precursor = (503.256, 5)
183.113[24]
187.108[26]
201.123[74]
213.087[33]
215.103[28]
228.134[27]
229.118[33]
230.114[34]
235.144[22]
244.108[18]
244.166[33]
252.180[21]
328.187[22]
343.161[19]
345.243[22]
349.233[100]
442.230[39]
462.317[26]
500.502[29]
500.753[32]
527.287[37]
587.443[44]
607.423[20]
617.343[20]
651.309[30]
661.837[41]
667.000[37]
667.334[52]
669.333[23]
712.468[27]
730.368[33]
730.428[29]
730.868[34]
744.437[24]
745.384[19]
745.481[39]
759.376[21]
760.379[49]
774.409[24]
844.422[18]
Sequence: VDINAPDVEVHGPDWHLKM[+15.9949]PKV
Match probability: 60%
Observed mass: 2511.244 Da
Fragment ions:
- a2, 187.108
- b2, 215.103
- b3, 328.187
- b4, 442.230
- y17^3, 667.334

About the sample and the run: The sample was sourced from Homo sapiens. Dissociation method: HCD.